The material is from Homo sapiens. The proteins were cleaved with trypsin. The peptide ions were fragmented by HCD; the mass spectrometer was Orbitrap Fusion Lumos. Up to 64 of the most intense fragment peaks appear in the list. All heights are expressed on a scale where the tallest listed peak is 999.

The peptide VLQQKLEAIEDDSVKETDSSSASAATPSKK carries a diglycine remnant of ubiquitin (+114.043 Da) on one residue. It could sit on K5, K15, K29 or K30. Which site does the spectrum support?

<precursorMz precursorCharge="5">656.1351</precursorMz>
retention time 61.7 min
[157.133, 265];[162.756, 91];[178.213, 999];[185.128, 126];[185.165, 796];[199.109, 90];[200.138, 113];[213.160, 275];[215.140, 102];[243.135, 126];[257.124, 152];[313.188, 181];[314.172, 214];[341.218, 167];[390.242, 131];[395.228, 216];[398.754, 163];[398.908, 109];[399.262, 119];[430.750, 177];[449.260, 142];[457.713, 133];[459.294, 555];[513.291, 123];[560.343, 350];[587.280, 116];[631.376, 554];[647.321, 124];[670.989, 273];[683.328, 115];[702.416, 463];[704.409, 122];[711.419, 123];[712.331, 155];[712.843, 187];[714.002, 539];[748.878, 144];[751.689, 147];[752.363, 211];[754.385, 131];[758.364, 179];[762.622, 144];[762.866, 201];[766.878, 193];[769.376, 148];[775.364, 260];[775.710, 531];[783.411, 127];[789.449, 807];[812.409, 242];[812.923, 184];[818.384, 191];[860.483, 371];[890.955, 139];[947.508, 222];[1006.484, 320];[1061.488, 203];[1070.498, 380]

VLQQK[GG]LEAIEDDSVKETDSSSASAATPSKK, modified at K5. What is seen for y20+++ at 670.989, y21+++ at 714.002 and y21++ at 1070.498 fits K5 and does not fit K15. Fits K5, not K29: y4 at 459.294, y6 at 631.376 and y8 at 789.449. What is seen for y4 at 459.294, y6 at 631.376 and y8 at 789.449 fits K5 and does not fit K30.

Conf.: 0.99
Fragment assignments:
- 459.294: y4
- 560.343: y5 +T
- 631.376: y6 +A
- 702.416: y7 +A
- 789.449: y8 +S
- 395.228: y8++
- 860.483: y9 +A
- 430.750: y9++
- 947.508: y10 +S
- 890.955: y18++
- 670.989: y20+++ +DD
- 1070.498: y21++ +E
- 714.002: y21+++
- 751.689: y22+++ +I
- 775.364: y23+++ +A
- 818.384: y24+++ +E
- 213.160: b2 +VL
- 341.218: b3 +Q
- 711.419: b5 +QK[GG]
- 748.878: b12++
- 1061.488: y21-H2O++
- 185.165: a2
- 157.133: int. AI-CO
- 185.128: int. AI
- 199.109: int. TP
- 215.140: int. LE-CO
- 243.135: int. LE
- 257.124: int. QQ
- 313.188: int. PSK
- 314.172: int. LEA